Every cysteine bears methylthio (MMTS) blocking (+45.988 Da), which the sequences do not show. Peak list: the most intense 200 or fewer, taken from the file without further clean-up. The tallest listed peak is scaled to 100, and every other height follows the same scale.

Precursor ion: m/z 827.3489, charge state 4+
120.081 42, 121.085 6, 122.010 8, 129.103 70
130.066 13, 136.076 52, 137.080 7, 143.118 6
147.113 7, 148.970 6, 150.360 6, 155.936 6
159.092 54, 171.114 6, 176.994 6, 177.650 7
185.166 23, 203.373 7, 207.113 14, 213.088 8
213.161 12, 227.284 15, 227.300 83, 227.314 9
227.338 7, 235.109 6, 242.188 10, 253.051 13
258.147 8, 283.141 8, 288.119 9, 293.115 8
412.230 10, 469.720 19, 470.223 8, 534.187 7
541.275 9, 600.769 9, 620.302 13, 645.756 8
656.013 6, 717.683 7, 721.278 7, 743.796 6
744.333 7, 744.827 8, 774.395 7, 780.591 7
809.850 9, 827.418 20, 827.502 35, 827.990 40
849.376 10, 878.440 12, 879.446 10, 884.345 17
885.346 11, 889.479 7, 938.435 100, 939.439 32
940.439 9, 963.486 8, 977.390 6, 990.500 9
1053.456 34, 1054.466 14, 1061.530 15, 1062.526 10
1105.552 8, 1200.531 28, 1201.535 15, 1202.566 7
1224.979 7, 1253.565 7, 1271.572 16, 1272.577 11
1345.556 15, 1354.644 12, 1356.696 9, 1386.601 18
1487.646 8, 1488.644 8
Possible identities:
1. VLKPGQCFAAYEWCMTDAFDPDNAEHQK, probability 99%
Mods: only the fixed ones; Chemical formula: C144H208N36O44S5; Calculated monoisotopic mass: 3305.3749 Da; Precursor mass error: -2.5 ppm; Intensity explained: 61%; Stretches of unproven order: V1-L2, K3-A9, Y11-E12, P21-A24, H26-Q27
Identified fragments: 938.435 [y8] | 129.103 [y1-18] | 159.092 [immonium W] | 136.076 [immonium Y] | 120.081 [immonium F] | 1053.456 [y9] | 939.439 [y8 M+1] | 1200.531 [y10] | 185.166 [a2] | 469.720 [y8^2+] | 1386.601 [y12] | 884.345 [y15^2+] | 1271.572 [y11] | 1201.535 [y10 M+1] | 1061.530 [b10] | 1054.466 [y9 M+1] | 207.113 [internal AY-28] | 213.161 [b2] | 1272.577 [y11 M+1] | 242.188 [internal LK] | 412.230 [y3] | 1062.526 [b10 M+1] | 809.850 [y14^2+] | 990.500 [b9] | 600.769 [y10^2+] | 940.439 [y8 M+2] | 541.275 [y4] | 288.119 [internal TDA] | 1488.644 [y13 M+1] | 1487.646 [y13] | 213.088 [internal DP] | 293.115 [internal YE] | 470.223 [y8^2+ M+1] | 258.147 [y2-17] | 283.141 [internal PGQ] | 137.080 [immonium Y M+1] | 1253.565 [y11-18] | 744.333 [y13^2+] | 147.113 [y1] | 977.390 [y16^2+] | 121.085 [immonium F M+1] | 235.109 [internal AY]

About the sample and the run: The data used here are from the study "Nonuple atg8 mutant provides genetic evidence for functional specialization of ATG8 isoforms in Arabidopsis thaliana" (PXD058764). Sample species: Arabidopsis thaliana. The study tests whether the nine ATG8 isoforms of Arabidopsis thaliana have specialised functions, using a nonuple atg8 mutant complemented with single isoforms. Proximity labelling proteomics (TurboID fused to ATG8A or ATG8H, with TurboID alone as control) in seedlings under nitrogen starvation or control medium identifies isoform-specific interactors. Recorded for this sample: strain: Col-0; material: seedlings, 7-day-old; extract: streptavidin pull-down of biotinylated proteins, on-bead trypsin digest. Proteins were digested with trypsin. Instrument = Orbitrap Exploris 480; fragmentation = HCD.